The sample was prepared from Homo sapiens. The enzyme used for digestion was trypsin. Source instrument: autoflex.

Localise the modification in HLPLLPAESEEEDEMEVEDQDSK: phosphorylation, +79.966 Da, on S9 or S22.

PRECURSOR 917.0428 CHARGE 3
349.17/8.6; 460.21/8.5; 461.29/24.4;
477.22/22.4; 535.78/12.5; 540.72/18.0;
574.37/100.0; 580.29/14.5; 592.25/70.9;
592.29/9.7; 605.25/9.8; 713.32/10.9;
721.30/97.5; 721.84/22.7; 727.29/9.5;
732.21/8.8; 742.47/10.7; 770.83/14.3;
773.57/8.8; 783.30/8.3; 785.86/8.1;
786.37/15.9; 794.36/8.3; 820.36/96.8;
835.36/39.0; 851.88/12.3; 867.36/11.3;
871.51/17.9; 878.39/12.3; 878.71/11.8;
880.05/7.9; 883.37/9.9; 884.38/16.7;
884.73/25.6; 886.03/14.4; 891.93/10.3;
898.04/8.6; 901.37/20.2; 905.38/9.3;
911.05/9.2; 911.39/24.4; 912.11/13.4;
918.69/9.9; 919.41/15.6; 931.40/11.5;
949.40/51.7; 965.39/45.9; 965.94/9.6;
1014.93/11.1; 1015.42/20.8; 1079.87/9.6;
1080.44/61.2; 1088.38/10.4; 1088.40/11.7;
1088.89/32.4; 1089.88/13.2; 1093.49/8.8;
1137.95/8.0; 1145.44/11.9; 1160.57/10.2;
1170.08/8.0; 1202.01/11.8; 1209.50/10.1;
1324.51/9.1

HLPLLPAES(+79.97)EEEDEMEVEDQDSK, with S9 as the site. There is a fit between y5 at 592.25, y6 at 721.30 and y7 at 820.36 and S9, and none between y5 at 592.25, y6 at 721.30 and y7 at 820.36 and S22.

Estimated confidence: firm
Fragment ions:
m/z 349.17: y3
m/z 477.22: y4
m/z 592.25: y5
m/z 721.30: y6
m/z 820.36: y7
m/z 949.40: y8
m/z 1080.44: y9
m/z 540.72: y9^2
m/z 1209.50: y10
m/z 605.25: y10^2
m/z 1324.51: y11
m/z 727.29: y12^2
m/z 1088.38: y18^2
m/z 461.29: b4
m/z 574.37: b5
m/z 742.47: b7
m/z 871.51: b8
m/z 713.32: b12^2
m/z 770.83: b13^2
m/z 835.36: b14^2
m/z 965.39: b16^2
m/z 1014.93: b17^2
m/z 460.21: y4-NH3
m/z 931.40: y8-H2O
m/z 783.30: y13-NH3^2
m/z 1079.87: y18-NH3^2
m/z 721.84: b13-H3PO4^2
m/z 786.37: b14-H3PO4^2
m/z 851.88: b15-H3PO4^2
m/z 965.94: b17-H3PO4^2
m/z 884.38: p-H3PO4^3
m/z 911.05: p-H2O^3
m/z 911.39: p-NH3^3
m/z 1015.42: b17^2 isotope